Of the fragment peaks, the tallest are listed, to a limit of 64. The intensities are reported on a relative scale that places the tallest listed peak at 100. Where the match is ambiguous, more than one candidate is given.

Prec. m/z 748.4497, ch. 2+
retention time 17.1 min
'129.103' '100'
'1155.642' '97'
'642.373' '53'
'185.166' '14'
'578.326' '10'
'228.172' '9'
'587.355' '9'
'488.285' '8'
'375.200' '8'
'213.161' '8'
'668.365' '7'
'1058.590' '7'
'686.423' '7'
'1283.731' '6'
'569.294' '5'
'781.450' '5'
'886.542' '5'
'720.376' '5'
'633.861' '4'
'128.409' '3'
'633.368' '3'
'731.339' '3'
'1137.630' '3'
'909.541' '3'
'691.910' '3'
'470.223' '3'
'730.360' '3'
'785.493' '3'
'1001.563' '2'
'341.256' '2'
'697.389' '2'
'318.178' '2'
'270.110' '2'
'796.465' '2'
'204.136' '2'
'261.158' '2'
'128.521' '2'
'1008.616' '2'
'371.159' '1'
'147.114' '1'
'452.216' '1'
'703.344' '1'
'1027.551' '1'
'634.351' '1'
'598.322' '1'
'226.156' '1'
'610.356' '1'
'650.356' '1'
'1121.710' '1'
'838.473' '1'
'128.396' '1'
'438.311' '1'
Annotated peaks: y1 (147.114); y2 (204.136); y3 (261.158); y4 (318.178); y5 (375.200); y6 (488.285); y7 (587.355); y8 (686.423); y9 (785.493); y10 (886.542); y11 (1001.563); y12 (1058.590); y13 (1155.642); y13++ (578.326); y14 (1283.731); y14++ (642.373); y15++ (691.910); b2 (213.161); b3 (341.256); b4 (438.311); b6 (610.356); b9 (909.541); b10 (1008.616); b11 (1121.710); y1-H2O (129.103); y13-H2O (1137.630); y14-H2O++ (633.368); y14-NH3++ (633.861); a2 (185.166); KP internal (226.156); VK internal (228.172); PGD internal (270.110); PGDT internal (371.159); PGDTV internal (470.223); PGDTVV internal (569.294)
Suggested sequence: IVKPGDTVVVIGGGGK
Confidence: confident, 99%
Matched intensity: 90%
Cleavages seen: 15 of 15
Source protein: L-erythro-3,5-diaminohexanoate dehydrogenase (DEACI_2072, A0A8S0XBM3)
Position in protein: 188-203
Taxon: Acididesulfobacillus acetoxydans
Observed mass: 1494.885 Da

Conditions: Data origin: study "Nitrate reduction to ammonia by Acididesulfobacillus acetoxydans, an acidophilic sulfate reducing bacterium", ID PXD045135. Material from Acididesulfobacillus acetoxydans was analysed. Proteins were cut into peptides with trypsin. The mass spectrometer used was Orbitrap Exploris 480, with HCD as the fragmentation method.